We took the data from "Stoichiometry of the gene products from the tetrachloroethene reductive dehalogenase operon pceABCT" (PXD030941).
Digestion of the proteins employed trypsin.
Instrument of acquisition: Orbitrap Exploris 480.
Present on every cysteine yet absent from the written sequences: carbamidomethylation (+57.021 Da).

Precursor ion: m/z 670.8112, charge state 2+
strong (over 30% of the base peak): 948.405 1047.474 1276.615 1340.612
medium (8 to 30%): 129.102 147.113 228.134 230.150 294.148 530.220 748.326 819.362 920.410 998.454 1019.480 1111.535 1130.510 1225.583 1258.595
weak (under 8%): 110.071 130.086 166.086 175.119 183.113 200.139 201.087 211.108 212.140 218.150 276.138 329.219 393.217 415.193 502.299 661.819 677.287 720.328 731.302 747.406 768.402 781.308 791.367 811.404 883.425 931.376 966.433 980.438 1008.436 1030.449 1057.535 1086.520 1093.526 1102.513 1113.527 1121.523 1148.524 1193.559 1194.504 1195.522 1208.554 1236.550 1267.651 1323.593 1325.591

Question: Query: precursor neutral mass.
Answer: It comes to 1339.608 Da, via (m/z − 1.00728) × 2.

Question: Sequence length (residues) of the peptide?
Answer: Its length is 11 residues.

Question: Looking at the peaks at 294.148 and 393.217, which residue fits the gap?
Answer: Difference 99.069, in line with valine (V) (residue mass 99.068).

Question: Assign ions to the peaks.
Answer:
b8+	948.41
prec+	1340.61
b9+	1047.47
b7+	819.36
a9+	1019.48
b6+	748.33
y1-H2O+	129.10
a8+	920.41
y2+	294.15
y1+	147.11
b4+	530.22
y2-CH4SO+	230.15
b10-CH4SO+	1130.51
y1-NH3+	130.09
b8-NH3+	931.38
b5+	677.29
y3-CH4SO+	329.22
a7+	791.37
y3+	393.22
b10+	1194.50
y7-CH4SO+	747.41
a6+	720.33
b9-NH3+	1030.45
y2-H2O+	276.14
y7+	811.40
b3+	415.19
b6-NH3+	731.30

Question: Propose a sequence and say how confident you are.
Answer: REEDFAAEVM(ox)K (confidence 0.99)

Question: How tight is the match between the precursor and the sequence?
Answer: Error in ppm: 0.0 (calculated m/z 670.8112).